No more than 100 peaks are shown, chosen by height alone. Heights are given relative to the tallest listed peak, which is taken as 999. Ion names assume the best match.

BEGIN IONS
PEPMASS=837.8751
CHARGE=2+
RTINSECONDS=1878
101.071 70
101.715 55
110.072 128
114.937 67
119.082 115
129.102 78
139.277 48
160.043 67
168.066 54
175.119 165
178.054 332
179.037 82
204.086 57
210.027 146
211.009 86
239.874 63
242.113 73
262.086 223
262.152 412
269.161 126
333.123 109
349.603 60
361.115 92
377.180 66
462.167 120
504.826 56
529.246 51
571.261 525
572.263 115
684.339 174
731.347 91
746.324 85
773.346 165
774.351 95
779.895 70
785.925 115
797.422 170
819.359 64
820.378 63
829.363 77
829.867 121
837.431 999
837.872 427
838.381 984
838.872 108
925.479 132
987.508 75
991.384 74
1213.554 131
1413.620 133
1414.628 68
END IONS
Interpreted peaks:
mz,ion
175.119,y1
262.152,y2
377.180,y3
571.261,y5
684.339,y6
797.422,y7
925.479,y8
1213.554,y10
262.086,b2
333.123,b3
462.167,b4
991.384,b8
829.363,precursor-NH3++
837.872,precursor++
361.115,int C[Carbamidomethyl]AE
101.071,Imm-Q
110.072,Imm-H
572.263,y5 isotope
829.867,precursor-NH3++ isotope
Leading candidate: TC[Carbamidomethyl]AEC[Carbamidomethyl]QQLIGHDSR [0.99]
PTMs: carbamidomethylation on C2 and carbamidomethylation on C5 | Formula: C65H107N23O25S2 | Bond coverage: 10 of 13 | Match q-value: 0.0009 | Protein match: Four and a half LIM domains protein 3 (FHL3, Q13643) | Protein's organism: Homo sapiens | Neutral mass: 1673.736 Da | Order taken from the database: T1-C2, C5-Q6, G10-H11

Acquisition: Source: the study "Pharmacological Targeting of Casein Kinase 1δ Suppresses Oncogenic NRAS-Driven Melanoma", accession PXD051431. The sample comes from Homo sapiens. Sample conditions: strain: SK-MEL-103; material: cells; treatment: bait: empty vector (FLAG-S); extract: tandem affinity purification (anti-FLAG then S-protein). Peptides were produced with trypsin as the protease. MS instrument: Q Exactive | fragmentation: HCD.